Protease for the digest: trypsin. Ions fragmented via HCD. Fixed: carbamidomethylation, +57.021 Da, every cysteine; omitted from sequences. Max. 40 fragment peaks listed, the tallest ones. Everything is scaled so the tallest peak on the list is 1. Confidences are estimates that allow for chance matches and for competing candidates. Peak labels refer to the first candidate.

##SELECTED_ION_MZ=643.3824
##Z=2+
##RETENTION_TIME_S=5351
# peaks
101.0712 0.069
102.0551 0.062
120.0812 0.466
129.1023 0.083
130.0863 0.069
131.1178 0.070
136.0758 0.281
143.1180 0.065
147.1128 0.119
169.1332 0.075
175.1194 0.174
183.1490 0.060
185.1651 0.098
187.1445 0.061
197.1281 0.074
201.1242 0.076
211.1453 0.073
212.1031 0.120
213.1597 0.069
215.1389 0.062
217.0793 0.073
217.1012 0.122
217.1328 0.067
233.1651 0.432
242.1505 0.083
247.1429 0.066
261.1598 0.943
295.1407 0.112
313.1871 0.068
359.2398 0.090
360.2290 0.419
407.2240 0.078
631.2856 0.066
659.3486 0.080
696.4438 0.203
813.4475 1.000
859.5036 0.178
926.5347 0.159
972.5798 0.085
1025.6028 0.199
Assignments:
- 813.4475: y7
- 261.1598: b2
- 120.0812: immonium F
- 233.1651: a2
- 360.2290: b3
- 1025.6028: y9
- 175.1194: y1
- 926.5347: y8
- 185.1651: int(VI-28)
- 359.2398: y3
- 407.2240: y7(2+)
- 211.1453: int(IP)
- 213.1597: int(VI)
- 247.1429: int(FV)
- 102.0551: immonium E
- 183.1490: int(IP-28)
ID: IFVIPIEDAIR (confident, 99%)
Elemental formula: C61H100N14O16 | Calculated mass: 1284.7442 Da | Error: +4.7 ppm | Share of listed intensity explained: 65% | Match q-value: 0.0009 | Neutral mass: 1284.750 Da | Residues the ladder does not order: I1-F2, P5-D8, A9-I10